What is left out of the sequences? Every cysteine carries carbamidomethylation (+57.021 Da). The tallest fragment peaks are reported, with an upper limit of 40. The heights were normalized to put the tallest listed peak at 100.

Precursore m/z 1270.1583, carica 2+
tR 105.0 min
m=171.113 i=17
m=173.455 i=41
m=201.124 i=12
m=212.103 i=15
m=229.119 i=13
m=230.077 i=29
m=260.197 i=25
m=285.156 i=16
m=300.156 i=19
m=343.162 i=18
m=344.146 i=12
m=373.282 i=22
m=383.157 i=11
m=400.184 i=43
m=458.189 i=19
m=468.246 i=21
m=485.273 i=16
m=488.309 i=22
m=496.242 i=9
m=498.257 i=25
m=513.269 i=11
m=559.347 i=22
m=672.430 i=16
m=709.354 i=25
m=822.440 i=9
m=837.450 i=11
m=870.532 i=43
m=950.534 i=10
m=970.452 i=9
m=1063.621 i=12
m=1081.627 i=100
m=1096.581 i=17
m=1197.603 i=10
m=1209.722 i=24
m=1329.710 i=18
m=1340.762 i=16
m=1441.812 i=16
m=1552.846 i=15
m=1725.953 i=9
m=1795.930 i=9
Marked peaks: 171.113 is b2; 201.124 is internal DL-CO; 212.103 is internal PN; 229.119 is internal DL; 230.077 is internal ND; 260.197 is y2; 285.156 is b3; 300.156 is internal LDA; 343.162 is internal LND; 344.146 is internal DLD; 373.282 is y3; 383.157 is b4-NH3; 400.184 is b4; 458.189 is internal NDLD; 485.273 is a5; 488.309 is y4; 496.242 is b5-NH3; 498.257 is internal PTLAD; 513.269 is b5; 559.347 is y5; 672.430 is y6; 870.532 is y8; 970.452 is b10; 1063.621 is y10-H2O; 1081.627 is y10; 1209.722 is y11; 1340.762 is y12; 1441.812 is y13; 1552.846 is y14-NH3; 1725.953 is y16
Call: GLNDLDADGVQTMKPNPTLADLLK
Est. probability: 99%
Formula: C109H183N29O38S | Mass error: +0.8 ppm | Matched intensity: 79% | Bonds covered: 16 of 23 | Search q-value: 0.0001 | Source protein: Fructose-bisphosphate aldolase class 1 (fda, Q8RGH3) | Protein positions: 105-128 | Observed mass: 2538.302 Da

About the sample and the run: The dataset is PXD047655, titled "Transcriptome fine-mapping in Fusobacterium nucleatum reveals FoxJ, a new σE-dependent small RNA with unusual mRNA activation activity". The sample was taken from Fusobacterium nucleatum subsp. nucleatum ATCC 23726. Recorded for this sample: strain: ATCC 23726; material: cells; genome: NZ_CP028109.1. Protein digestion was performed with trypsin. Tandem mass spectra were obtained on Orbitrap Fusion by means of HCD fragmentation.